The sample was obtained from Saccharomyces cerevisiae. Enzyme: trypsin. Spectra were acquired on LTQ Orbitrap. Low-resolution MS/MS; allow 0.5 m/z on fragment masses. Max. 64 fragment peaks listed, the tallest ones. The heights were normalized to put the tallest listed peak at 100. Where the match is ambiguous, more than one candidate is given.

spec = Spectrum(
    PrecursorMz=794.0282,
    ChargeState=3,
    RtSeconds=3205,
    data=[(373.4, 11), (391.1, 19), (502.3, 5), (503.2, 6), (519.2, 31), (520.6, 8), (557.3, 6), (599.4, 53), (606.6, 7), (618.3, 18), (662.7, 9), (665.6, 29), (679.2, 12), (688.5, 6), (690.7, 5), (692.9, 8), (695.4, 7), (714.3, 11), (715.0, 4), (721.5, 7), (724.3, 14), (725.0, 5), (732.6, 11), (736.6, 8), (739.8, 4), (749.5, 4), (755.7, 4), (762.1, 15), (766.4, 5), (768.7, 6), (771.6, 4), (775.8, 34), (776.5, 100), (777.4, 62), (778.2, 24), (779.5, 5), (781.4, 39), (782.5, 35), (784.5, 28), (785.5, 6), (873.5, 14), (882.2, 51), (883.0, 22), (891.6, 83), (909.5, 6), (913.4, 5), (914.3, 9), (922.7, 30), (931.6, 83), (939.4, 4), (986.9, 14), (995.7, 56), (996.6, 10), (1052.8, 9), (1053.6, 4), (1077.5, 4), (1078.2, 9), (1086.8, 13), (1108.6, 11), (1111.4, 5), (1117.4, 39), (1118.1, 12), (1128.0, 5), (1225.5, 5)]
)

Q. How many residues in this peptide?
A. Number of residues: 21.

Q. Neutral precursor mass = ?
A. By the relation M = (m/z − 1.00728) × 3, M is 2379.063 Da.

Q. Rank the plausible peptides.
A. HAPPPVPNETDNDSQYVQDEK, confident

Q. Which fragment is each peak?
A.
y15++: 891.6
b17++: 931.6
b18++: 995.7
b6: 599.4
b16++: 882.2
y6: 781.4
b20++: 1117.4
y4: 519.2
y3: 391.1
y5: 618.3
b18-NH3++ or b18-H2O++: 986.9
y19++: 1086.8
b20-H2O++: 1108.6
b19++: 1052.8
b10++: 520.6
b13++: 692.9
y12++: 721.5
y7: 909.5
y10: 1225.5
y9: 1111.4
b9: 939.4
y19-H2O++: 1077.5

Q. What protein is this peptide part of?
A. Oxysterol-binding protein homolog 2 (OSH2, Q12451), residues 774 to 794.

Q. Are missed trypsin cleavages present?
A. Zero missed sites.